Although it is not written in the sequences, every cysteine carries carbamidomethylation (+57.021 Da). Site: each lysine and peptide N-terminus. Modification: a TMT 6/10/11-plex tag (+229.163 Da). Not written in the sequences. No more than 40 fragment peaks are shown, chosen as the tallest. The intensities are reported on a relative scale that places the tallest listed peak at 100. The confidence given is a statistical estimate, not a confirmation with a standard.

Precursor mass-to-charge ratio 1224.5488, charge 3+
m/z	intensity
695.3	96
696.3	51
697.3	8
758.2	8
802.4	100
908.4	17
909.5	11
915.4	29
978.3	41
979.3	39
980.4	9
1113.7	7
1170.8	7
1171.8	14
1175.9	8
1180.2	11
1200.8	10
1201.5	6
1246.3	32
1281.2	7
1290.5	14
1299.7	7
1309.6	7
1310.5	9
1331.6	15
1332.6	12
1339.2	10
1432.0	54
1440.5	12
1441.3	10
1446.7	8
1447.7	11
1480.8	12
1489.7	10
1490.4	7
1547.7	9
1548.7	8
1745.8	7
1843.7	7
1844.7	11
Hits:
- DPDSNPYSLLDTS(+79.97)EPEPPVDSEPGEPPPASAR - 0.70
- DPDSNPYSLLDT(+79.97)SEPEPPVDSEPGEPPPASAR - 0.15
The doubt is over which residue is modified.
Protein: RNA-binding protein FXR2 (FXR2, P51116) | Position in protein: 513-544 | Protein's organism: Homo sapiens | Measured neutral mass: 3670.625 Da
Matched peaks under the best match: 695.3 is y7+ | 978.3 is y10+ | 1309.6 is y13+ | 802.4 is y16++ | 915.4 is y18++ | 1113.7 is y21++ | 1170.8 is y22++ | 758.2 is b5+ | 1331.6 is b10+ | 1446.7 is b11+ | 1547.7 is b12+ | 1843.7 is b14+ | 1201.5 is b9-NH3+ | 1745.8 is b14-H3PO4+ | 1440.5 is b25-H3PO4++ | 696.3 is y7+ isotope | 1332.6 is b10+ isotope | 1548.7 is b12+ isotope

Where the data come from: This sample is of Homo sapiens origin. Sample conditions: strain: HEK293T; material: cells; extract: phosphopeptide enrichment (Fe-NTA); fraction: 3. The proteins underwent trypsin digestion. Which instrument and fragmentation? Orbitrap Fusion Lumos and CID. Fragments were measured at unit resolution, so match them within 0.5 m/z.